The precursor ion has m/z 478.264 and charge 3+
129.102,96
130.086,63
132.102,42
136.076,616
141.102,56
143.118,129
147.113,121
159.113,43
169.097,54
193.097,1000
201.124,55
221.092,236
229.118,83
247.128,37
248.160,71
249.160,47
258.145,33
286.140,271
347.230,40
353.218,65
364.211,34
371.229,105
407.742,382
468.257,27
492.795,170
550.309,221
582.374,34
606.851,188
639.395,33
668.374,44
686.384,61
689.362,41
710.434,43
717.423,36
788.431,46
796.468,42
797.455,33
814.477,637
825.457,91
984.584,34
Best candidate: GYLDGIPVRDVTK (near certain, 99%)
Formula: C64H105N17O20
Share of listed intensity explained: 82%
Protein: ATP synthase subunit alpha (atpA, A1B8N8)
Location: 452-464
Species: Paracoccus denitrificans
Observed mass: 1431.770 Da
Residues whose order the peaks leave open: G1-Y2, G5-I6, V8-D10
Peak annotations:
129.102 y1-H2O
130.086 y1-NH3
136.076 immonium Y
147.113 y1
193.097 a2
201.124 int. VT
221.092 b2
229.118 int. LD
248.160 y2
286.140 int. LDG
347.230 y3
407.742 y7 2+
468.257 int. PVRD
492.795 y9 2+
550.309 y10 2+
606.851 y11 2+
668.374 int. PVRDVT
717.423 y6
796.468 y7-H2O
797.455 y7-NH3
814.477 y7
984.584 y9

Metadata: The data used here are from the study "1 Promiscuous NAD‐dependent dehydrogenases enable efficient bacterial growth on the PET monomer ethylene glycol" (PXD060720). The sample material stems from Paracoccus denitrificans SD1. Sample details: material: cells. The protease used was trypsin. Instrument and fragmentation method: Orbitrap Exploris 480, HCD.